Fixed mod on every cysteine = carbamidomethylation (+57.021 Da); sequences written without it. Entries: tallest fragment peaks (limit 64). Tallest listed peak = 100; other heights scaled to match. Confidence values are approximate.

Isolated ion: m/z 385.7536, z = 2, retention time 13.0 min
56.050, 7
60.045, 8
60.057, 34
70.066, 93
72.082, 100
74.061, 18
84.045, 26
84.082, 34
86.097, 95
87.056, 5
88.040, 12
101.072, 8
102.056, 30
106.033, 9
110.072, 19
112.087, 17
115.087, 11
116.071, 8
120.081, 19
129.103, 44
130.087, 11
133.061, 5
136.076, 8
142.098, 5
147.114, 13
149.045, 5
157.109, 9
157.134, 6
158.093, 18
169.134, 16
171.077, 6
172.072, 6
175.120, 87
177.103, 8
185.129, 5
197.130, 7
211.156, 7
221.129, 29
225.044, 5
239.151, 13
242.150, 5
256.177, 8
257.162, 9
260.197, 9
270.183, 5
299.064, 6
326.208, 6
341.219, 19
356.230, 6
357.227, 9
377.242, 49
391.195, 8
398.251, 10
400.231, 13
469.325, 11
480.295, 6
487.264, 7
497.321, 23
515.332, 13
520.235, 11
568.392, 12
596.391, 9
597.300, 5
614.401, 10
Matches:
1) RVAAVVR | 99%
Mods: none
Molecular formula: C33H63N13O8
Error: +0.5 ppm
Measured neutral mass: 769.493 Da
Explained peaks:
* 175.120 = y1
* 515.332 = y5
* 614.401 = y6
* 256.177 = b2
* 398.251 = b4
* 497.321 = b5
* 596.391 = b6
* 157.109 = y1-18
* 158.093 = y1-17
* 257.162 = y2-17
* 356.230 = y3-17
* 239.151 = b2-17
* 480.295 = b5-17
* 469.325 = a5
* 568.392 = a6
* 377.242 = p-17^2
* 242.150 = int. VAA
* 270.183 = int. AVV
* 341.219 = int. VAAV
* 72.082 = imm V
* 112.087 = imm R-17

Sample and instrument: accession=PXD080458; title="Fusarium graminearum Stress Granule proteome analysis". Sample from Fusarium graminearum. Recorded for this sample: extract: stress granule-enriched fraction. Enzyme used for proteolysis: trypsin. Spectra from Q Exactive.